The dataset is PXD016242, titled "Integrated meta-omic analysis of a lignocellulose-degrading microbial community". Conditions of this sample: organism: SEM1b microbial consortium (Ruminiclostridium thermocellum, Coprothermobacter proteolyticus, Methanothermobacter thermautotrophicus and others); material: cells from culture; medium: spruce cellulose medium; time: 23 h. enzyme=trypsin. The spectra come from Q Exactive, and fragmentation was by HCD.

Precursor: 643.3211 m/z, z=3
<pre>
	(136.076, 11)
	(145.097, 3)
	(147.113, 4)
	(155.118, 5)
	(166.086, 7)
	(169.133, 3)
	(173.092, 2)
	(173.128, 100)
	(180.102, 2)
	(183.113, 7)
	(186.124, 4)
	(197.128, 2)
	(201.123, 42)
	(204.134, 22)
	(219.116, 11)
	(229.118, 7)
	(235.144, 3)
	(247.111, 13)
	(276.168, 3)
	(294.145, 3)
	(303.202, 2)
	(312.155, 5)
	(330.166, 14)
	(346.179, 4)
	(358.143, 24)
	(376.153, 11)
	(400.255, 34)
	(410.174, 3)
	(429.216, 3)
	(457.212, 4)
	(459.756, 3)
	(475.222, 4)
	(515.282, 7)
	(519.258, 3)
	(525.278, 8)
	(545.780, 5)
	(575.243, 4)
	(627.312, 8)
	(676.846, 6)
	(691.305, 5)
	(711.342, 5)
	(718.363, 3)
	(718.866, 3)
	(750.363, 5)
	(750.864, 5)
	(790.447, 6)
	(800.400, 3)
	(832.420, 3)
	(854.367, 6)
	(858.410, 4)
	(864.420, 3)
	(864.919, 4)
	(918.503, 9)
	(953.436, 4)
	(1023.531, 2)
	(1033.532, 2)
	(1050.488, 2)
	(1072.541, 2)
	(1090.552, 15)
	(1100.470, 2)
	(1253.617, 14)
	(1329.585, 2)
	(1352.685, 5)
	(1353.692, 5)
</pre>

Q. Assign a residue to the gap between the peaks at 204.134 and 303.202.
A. The spacing of 99.068 matches valine (V), whose residue mass is 99.068.

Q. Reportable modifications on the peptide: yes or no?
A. Yes, this peptide has oxidation on M5.

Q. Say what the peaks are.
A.
* 173.128 = a2
* 201.123 = b2
* 400.255 = y4
* 358.143 = int EVM(ox)-H2O
* 204.134 = y2
* 1090.552 = y11
* 330.166 = b3
* 1253.617 = y12
* 247.111 = int VM(ox)
* 376.153 = int EVM(ox)
* 136.076 = Y immonium
* 219.116 = int VM(ox)-CO
* 918.503 = y9
* 627.312 = y12++
* 229.118 = int VE
* 183.113 = b2-H2O
* 515.282 = y5
* 676.846 = y13++
* 790.447 = y7
* 545.780 = y11++
* 750.864 = y14++ isotope
* 750.363 = y14++
* 312.155 = b3-H2O
* 1353.692 = y13 isotope
* 1352.685 = y13
* 864.919 = y16++ isotope
* 186.124 = y2-H2O
* 346.179 = int VM(ox)V
* 147.113 = y1
* 475.222 = int VEVM(ox)
* 718.866 = y14-CH4SO++ isotope
* 718.363 = y14-CH4SO++
* 169.133 = int PV-CO
* 832.420 = y16-CH4SO++
* 459.756 = y9++
* 410.174 = int M(ox)VY
* 864.420 = y16++
* 1033.532 = y10
* 303.202 = y3
* 1072.541 = y11-H2O
* 197.128 = int PV

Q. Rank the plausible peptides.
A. TVEVM(ox)VYGDGAFKDPVGK (almost certain)

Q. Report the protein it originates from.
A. Coenzyme F420:L-glutamate ligase-like domain-containing protein (Cst_c10080, L7VNG7, Thermoclostridium stercorarium), residues 275 to 292.

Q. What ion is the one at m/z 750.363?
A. The ion y14++ accounts for m/z 750.363: the last 14 residues (MVYGDGAFKDPVGK), charge 2+.